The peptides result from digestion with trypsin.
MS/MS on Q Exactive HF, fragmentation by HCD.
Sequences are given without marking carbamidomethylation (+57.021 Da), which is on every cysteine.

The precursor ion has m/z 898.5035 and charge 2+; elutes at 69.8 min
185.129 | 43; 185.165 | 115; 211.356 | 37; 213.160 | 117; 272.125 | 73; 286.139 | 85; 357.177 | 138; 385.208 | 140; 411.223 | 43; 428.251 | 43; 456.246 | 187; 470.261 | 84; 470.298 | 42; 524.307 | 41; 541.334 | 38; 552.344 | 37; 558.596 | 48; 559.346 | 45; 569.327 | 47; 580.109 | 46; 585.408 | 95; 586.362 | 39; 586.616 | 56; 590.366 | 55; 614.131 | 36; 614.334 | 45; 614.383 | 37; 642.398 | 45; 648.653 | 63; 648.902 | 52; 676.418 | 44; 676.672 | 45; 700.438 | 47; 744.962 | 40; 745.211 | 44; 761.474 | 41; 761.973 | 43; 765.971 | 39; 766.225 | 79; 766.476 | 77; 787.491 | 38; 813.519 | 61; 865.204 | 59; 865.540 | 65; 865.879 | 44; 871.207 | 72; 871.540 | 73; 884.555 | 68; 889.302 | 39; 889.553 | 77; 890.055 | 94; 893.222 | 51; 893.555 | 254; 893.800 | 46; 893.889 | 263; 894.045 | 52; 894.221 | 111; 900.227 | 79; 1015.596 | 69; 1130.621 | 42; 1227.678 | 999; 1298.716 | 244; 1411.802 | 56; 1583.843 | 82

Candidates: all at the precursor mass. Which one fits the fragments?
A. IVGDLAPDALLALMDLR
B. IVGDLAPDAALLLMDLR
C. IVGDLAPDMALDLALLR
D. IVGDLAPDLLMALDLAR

Candidate C: IVGDLAPDMALDLALLR. Counting the matched b and y ions gives 10 for A, 10 for B, 14 for C and 10 for D.

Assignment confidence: 99%
Peak labels: internal LA 185.129, a2 185.165, b2 213.160, internal VGD 272.125, internal GDL 286.139, internal GDLA 357.177, b4 385.208, a6 541.334, b6 569.327, y5 585.408, y11²⁺ 614.334, y6 700.438, y7 813.519, y8 884.555, y9 1015.596, y10 1130.621, y11 1227.678, y12 1298.716, y13 1411.802, y15 1583.843